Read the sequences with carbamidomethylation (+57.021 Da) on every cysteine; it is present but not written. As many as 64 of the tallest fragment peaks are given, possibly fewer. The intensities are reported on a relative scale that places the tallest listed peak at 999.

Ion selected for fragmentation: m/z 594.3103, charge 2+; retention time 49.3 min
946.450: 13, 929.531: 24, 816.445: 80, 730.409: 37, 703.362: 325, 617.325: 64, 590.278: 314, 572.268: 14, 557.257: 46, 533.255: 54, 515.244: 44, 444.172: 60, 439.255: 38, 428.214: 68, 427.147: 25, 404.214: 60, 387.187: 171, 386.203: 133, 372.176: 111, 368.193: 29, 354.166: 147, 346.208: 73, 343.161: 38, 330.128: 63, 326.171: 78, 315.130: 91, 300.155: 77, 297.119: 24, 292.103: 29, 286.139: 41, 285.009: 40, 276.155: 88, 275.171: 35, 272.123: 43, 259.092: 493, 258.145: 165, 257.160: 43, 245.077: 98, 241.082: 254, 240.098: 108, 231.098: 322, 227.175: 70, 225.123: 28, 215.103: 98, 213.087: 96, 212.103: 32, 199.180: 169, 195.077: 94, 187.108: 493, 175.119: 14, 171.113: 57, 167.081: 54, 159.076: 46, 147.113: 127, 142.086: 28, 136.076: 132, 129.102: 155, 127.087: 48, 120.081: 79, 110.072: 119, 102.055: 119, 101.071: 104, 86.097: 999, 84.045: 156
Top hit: EELILGEQEK
Match confidence: 0.99
Modifications: none
Monoisotopic mass: 1186.6081 Da
Precursor error: -1.8 ppm
Explained intensity: 69%
Cleavages seen: 8 of 9
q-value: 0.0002
Taxon: Saccharomyces cerevisiae
Observed mass: 1186.606 Da
Order taken from the database: none
Fragment annotation:
- Imm-E-18, 84.045
- Imm-L/I, 86.097
- Imm-Q, 101.071
- a(1), 102.055
- y(1)-18, 129.102
- y(1), 147.113
- LG internal, 171.113
- LI-28 internal, 199.180
- LI internal, 227.175
- a(2), 231.098
- b(2)-18, 241.082
- y(2)-18, 258.145
- b(2), 259.092
- y(2), 276.155
- GEQ-18 internal, 297.119
- LGE internal, 300.155
- GEQ internal, 315.130
- b(3)-18, 354.166
- b(3), 372.176
- y(3)-18, 386.203
- y(3)-17, 387.187
- y(3), 404.214
- LGEQ internal, 428.214
- GEQE internal, 444.172
- y(4)-18, 515.244
- y(4), 533.255
- y(5)-18, 572.268
- y(5), 590.278
- y(6), 703.362
- y(7), 816.445
- y(8), 929.531

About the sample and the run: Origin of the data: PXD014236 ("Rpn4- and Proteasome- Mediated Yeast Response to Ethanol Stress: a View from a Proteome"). The sample was sourced from Saccharomyces cerevisiae. Recorded for this sample: medium: YPD. Cleaved with trypsin. The spectra were recorded on Q Exactive HF.